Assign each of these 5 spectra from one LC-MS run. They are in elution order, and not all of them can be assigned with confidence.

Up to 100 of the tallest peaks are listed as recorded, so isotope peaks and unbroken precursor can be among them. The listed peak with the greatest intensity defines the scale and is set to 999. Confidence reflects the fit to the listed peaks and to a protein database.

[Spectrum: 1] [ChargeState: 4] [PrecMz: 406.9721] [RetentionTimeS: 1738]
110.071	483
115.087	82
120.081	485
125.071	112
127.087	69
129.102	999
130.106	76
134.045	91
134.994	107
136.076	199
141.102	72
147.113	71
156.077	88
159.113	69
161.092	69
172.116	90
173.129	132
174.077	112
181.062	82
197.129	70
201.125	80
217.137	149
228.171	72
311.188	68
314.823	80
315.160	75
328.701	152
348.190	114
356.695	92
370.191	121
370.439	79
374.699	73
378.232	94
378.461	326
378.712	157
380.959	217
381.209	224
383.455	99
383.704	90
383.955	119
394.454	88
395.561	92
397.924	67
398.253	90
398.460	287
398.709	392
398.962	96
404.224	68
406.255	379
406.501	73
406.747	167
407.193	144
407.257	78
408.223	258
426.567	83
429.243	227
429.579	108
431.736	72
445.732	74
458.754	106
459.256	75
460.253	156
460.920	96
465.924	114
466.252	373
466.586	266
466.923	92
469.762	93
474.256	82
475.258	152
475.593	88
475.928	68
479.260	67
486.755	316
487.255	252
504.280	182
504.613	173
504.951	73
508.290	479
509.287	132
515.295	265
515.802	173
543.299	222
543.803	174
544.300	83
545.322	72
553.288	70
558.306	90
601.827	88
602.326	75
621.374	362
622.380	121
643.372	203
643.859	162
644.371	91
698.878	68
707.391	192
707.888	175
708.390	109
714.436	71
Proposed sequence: NPQTARQAHLYRGI (confident, 99%)
Explained peaks: 110.071 immonium H, 136.076 immonium Y, 311.188 y5++, 378.461 y13++++, 378.712 y13++++ isotope, 395.561 y10+++, 398.709 b7++, 429.243 y11+++, 429.579 y11+++ isotope, 504.280 y13+++, 504.613 y13+++ isotope, 504.951 y13+++ 2nd isotope, 508.290 y4, 621.374 y5, 622.380 y5 isotope, 698.878 y12-NH3++, 707.391 y12++, 707.888 y12++ isotope, 708.390 y12++ 2nd isotope

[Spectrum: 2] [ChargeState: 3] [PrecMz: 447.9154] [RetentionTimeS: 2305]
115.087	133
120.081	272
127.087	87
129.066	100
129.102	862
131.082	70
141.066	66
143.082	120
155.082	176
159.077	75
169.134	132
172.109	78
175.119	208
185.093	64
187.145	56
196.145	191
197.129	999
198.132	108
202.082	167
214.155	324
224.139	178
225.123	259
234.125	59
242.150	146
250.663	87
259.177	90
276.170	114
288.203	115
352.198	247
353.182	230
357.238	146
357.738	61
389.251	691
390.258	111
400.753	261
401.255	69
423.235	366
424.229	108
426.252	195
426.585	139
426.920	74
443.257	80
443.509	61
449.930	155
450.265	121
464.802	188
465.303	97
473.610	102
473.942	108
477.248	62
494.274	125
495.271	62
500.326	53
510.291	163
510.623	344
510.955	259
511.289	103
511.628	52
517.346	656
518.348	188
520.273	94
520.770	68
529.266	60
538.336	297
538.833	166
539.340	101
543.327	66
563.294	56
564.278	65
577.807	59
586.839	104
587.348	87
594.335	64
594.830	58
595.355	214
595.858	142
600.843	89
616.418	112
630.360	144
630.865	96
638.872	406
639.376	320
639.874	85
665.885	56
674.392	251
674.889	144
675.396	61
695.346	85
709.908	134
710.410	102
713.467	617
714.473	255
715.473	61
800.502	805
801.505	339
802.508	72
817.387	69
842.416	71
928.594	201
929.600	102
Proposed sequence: EDLVGDPVKTLR (probable, 90%)
Explained peaks: 175.119 y1, 250.663 y4-NH3++, 259.177 y4++, 288.203 y2, 357.238 y6++, 357.738 y6++ isotope, 389.251 y3, 443.257 y8++, 477.248 b9++, 517.346 y4, 518.348 y4 isotope, 616.418 y5, 713.467 y6, 714.473 y6 isotope, 715.473 y6 2nd isotope

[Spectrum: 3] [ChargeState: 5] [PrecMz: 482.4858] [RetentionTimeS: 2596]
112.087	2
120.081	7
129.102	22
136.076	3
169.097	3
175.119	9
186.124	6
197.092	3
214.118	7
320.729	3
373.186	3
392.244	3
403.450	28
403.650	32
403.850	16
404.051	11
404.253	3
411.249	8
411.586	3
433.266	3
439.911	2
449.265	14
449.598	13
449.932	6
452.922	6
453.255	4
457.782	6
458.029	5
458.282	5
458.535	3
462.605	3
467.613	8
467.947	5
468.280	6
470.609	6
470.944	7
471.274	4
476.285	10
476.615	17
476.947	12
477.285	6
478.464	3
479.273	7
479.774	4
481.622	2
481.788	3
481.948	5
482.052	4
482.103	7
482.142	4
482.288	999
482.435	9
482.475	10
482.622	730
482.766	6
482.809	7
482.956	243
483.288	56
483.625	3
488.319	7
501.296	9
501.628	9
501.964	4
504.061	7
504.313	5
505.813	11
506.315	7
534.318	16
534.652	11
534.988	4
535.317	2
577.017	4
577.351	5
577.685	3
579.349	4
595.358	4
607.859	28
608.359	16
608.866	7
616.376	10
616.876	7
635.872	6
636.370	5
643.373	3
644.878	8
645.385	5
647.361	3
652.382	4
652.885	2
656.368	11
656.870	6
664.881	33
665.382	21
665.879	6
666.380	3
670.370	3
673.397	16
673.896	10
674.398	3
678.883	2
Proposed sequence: no peptide assigned

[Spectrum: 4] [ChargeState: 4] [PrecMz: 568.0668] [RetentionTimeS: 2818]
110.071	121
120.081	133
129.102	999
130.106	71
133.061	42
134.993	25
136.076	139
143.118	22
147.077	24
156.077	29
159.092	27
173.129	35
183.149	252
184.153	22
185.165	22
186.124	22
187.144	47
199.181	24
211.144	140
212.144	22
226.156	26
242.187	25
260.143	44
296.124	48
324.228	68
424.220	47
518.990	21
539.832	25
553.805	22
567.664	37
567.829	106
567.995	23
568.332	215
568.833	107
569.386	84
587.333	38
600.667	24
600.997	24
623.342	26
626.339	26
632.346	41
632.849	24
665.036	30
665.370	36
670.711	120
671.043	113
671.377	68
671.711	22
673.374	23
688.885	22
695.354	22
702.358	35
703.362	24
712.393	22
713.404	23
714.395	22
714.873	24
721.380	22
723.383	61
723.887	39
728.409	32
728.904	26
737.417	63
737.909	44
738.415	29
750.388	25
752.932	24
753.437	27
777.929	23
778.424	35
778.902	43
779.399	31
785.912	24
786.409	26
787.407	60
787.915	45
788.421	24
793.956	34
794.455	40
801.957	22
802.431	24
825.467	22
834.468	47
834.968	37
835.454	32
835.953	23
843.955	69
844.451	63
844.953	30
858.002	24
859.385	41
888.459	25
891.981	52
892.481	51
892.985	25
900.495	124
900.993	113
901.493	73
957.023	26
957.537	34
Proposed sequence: MKPILLQGHERSITQIKYN (confident, 99%)
Explained peaks: 110.071 immonium H, 133.061 y1, 136.076 immonium Y, 260.143 b2, 296.124 y2, 324.228 internal PIL, 424.220 y3, 600.667 y15+++, 600.997 y15+++ isotope, 626.339 y10++, 670.711 y17+++, 671.043 y17+++ isotope, 671.377 y17+++ 2nd isotope, 671.711 y17+++ 3rd isotope, 713.404 y18+++, 714.873 y12-NH3++, 723.383 y12++, 723.887 y12++ isotope, 778.902 y13-NH3++, 779.399 y13-NH3++ isotope, 787.407 y13++, 787.915 y13++ isotope, 788.421 y13++ 2nd isotope, 793.956 b14-H2O++, 794.455 b14-H2O++ isotope, 843.955 y14++, 844.451 y14++ isotope, 844.953 y14++ 2nd isotope, 891.981 y15-NH3++, 892.481 y15-NH3++ isotope, 892.985 y15-NH3++ 2nd isotope, 900.495 y15++, 900.993 y15++ isotope, 901.493 y15++ 2nd isotope, 957.023 y16++

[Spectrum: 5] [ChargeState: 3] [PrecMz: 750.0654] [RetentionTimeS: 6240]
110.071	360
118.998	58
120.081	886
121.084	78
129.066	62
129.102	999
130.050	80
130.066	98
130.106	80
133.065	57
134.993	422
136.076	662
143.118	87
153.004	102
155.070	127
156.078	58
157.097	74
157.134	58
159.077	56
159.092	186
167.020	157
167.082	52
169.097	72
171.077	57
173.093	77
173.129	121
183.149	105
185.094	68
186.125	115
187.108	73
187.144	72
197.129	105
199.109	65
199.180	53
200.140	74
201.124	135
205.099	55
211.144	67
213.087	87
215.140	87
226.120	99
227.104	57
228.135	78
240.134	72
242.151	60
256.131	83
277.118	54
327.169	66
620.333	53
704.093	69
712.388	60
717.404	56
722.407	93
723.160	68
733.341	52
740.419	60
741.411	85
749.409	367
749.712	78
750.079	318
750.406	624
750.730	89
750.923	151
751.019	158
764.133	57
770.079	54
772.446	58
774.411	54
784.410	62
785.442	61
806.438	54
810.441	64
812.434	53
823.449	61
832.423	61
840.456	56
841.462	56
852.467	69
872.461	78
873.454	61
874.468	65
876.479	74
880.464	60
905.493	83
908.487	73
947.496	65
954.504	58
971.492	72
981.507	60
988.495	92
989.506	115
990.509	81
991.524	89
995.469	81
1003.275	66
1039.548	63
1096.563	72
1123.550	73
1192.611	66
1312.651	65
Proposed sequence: unassigned

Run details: The study's record names Escherichia coli and Homo sapiens. Sample details: strain: A549; material: cells. These peptides were analyzed without prior protease digestion. Fragmentation by HCD; spectra measured on Orbitrap Exploris 480.